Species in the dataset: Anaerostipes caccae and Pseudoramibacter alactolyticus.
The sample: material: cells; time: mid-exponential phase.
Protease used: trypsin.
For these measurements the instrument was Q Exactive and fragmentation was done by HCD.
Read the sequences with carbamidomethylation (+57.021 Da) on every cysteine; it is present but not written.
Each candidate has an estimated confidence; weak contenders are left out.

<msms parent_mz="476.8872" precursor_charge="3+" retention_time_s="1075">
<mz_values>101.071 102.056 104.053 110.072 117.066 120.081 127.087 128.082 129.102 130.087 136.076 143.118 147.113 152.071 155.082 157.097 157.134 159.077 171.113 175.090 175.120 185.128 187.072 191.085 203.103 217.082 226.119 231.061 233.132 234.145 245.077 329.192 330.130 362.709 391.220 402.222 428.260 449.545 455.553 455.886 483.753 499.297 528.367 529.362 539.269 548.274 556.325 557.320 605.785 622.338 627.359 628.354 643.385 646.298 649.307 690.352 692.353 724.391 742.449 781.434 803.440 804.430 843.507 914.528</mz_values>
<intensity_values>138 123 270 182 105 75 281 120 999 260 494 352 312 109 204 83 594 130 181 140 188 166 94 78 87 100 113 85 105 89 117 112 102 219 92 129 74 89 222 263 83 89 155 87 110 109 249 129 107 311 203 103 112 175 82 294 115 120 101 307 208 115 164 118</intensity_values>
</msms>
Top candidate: M[Oxidation]ADEYLGRENSK (near certain, 99%)
PTMs: oxidation on M1 | Precursor error: +3.3 ppm | Explained intensity: 38% | Bond coverage: 7 of 11 | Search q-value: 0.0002 | From protein: Uncharacterized protein (ANACAC_01344, B0MCQ2) | Taxon: Anaerostipes caccae | Observed mass: 1427.640 Da | Order taken from the database: M1-A2, G7-N10
Ions assigned:
102.056  Imm-E
104.053  Imm-M
129.102  y1-H2O
130.087  y1-NH3
136.076  Imm-Y
147.113  y1
155.082  b2-CH4SO
191.085  a2
234.145  y2
402.222  y7^2
455.553  precursor-CH4SO^3
455.886  precursor-CH4SO^3 iso1
483.753  y8^2
539.269  y9-H2O^2
548.274  y9^2
605.785  y10^2
690.352  y6
803.440  y7